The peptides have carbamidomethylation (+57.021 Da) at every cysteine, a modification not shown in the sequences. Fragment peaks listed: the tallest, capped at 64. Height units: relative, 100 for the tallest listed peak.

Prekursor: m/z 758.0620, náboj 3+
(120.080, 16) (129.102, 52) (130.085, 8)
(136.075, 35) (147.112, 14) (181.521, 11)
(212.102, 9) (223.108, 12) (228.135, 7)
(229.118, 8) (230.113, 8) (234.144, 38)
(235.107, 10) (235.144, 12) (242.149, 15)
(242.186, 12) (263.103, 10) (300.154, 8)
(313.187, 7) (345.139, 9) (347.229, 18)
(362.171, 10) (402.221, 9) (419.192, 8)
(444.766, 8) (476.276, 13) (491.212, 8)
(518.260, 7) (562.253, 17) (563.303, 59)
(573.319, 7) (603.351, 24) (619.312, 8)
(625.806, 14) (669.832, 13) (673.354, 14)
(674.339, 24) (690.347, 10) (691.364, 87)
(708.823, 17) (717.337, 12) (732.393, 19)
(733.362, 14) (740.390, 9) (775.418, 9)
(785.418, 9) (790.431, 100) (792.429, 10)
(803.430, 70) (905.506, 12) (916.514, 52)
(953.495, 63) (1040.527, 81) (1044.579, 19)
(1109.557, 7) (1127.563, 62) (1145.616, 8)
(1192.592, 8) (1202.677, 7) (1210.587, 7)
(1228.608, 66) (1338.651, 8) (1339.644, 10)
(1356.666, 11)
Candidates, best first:
1. LKDFVEALQTSSYVQSEISK	99%
Explained intensity: 86%
Bond coverage: 16 of 19
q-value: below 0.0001
Stretches of unproven order: L1-K2, D3-V5
Ions assigned:
m/z 147.112: y1
m/z 234.144: y2
m/z 347.229: y3
m/z 476.276: y4
m/z 563.303: y5
m/z 691.364: y6
m/z 790.431: y7
m/z 953.495: y8
m/z 1040.527: y9
m/z 1127.563: y10
m/z 1228.608: y11
m/z 1356.666: y12
m/z 242.186: b2
m/z 603.351: b5
m/z 732.393: b6
m/z 803.430: b7
m/z 402.221: b7 2+
m/z 916.514: b8
m/z 1044.579: b9
m/z 1145.616: b10
m/z 573.319: b10 2+
m/z 129.102: y1-H2O
m/z 130.085: y1-NH3
m/z 673.354: y6-H2O
m/z 674.339: y6-NH3
m/z 1109.557: y10-H2O
m/z 1210.587: y11-H2O
m/z 1338.651: y12-H2O
m/z 1339.644: y12-NH3
m/z 669.832: y12-H2O 2+
m/z 785.418: b7-H2O
m/z 733.362: b13-NH3 2+
m/z 212.102: internal QT-H2O
m/z 228.135: internal VQ
m/z 229.118: internal VE
m/z 230.113: internal QT
m/z 235.107: internal DF-CO
m/z 242.149: internal LQ
m/z 263.103: internal DF
m/z 300.154: internal VEA
m/z 313.187: internal ALQ
m/z 345.139: internal QSE
m/z 362.171: internal DFV
m/z 491.212: internal DFVE
m/z 120.080: F immonium
m/z 136.075: Y immonium

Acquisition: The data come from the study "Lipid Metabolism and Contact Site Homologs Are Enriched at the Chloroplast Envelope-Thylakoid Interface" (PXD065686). Material from Lathyrus oleraceus was analysed. Sample conditions: material: chloroplast membrane fraction; extract: sucrose gradient membrane fraction, in-gel tryptic digest. The peptides come from proteins digested with trypsin. Recorded on Orbitrap Eclipse.